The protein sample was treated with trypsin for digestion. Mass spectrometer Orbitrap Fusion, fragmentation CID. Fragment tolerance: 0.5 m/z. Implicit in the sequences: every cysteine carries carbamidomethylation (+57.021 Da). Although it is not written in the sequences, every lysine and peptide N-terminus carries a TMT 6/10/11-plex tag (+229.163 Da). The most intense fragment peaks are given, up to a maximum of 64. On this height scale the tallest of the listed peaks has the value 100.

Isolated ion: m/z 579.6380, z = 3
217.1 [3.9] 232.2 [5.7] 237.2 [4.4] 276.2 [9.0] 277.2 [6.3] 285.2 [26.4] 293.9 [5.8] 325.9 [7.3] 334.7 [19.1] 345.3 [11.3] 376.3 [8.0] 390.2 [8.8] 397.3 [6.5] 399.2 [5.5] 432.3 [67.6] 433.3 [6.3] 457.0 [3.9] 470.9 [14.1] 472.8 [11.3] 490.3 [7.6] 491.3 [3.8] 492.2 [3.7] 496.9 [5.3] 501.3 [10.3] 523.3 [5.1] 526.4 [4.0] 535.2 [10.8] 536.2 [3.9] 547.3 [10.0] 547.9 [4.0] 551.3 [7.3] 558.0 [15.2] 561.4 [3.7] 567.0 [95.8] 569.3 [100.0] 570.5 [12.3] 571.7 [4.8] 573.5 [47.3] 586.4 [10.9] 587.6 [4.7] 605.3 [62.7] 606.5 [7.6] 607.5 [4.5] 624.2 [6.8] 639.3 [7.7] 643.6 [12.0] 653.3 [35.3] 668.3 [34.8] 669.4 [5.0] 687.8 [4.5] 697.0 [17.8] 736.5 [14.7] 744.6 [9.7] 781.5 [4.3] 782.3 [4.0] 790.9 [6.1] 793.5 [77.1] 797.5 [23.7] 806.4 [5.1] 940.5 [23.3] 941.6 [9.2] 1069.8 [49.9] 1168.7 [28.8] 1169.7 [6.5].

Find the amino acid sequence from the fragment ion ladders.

A precursor at m/z 579.6380 with charge 3+ means a neutral mass of 1735.892 Da.

y series, reading in from the C-terminus, initial value water plus a proton (19.018):
y2 232.2: +213.2 = a gap consistent with G + R, or N + V
y3 345.3: +113.1 = L/I
y4 432.3: +87.0 = S
y5 569.3: +137.0 = H
y6 668.3: +99.0 = V
y7 797.5: +129.2 = E
Gap from the last y ion to MH+: 939.4 = unidentified residues

The b series is read from the N-terminus and starts from a proton (1.007):
b2 490.3: +489.3 = a gap consistent with E + M, or F + L/I, or L/I + M(+15.99), or P + Y, after taking off the terminal +229.16
b3 605.3: +115.0 = D
b4 736.5: +131.2 = M
b5 793.5: +57.0 = G
b6 940.5: +147.0 = F
b8 1168.7: +228.2 = a gap consistent with D + L/I, or E + V, or M + P, or N + N

Partial sequence: {489.3}DMGFEVHSL{213.2}. Each L may be isoleucine.

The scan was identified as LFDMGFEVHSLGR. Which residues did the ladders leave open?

(tmt)-LF weighs 489.315, for the gap of 489.3.
GR weighs 213.123, for the gap of 213.2.
Its calculated mass is 1735.892 Da, and the precursor gives 1735.892.

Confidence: firm
Matched peaks: 232.2 (y2); 285.2 (y5^2); 334.7 (y6^2 or y9^3); 345.3 (y3); 390.2 (y7-H2O^2); 399.2 (y7^2); 432.3 (y4); 433.3 (y4 isotope); 470.9 (b6^2); 472.8 (y8^2); 490.3 (b2); 501.3 (y9^2); 526.4 (b7-H2O^2); 535.2 (b7^2); 551.3 (y5-H2O); 558.0 (y10-H2O^2); 567.0 (y10^2); 569.3 (y5); 570.5 (y5 isotope); 573.5 (precursor-H2O^3); 605.3 (b3); 606.5 (b3 isotope); 653.3 (b9^2); 668.3 (y6); 669.4 (y6 isotope); 697.0 (b10^2); 736.5 (b4); 744.6 (b11-H2O^2); 793.5 (b5); 797.5 (y7); 940.5 (b6); 941.6 (b6 isotope); 1168.7 (b8); 1169.7 (b8 isotope)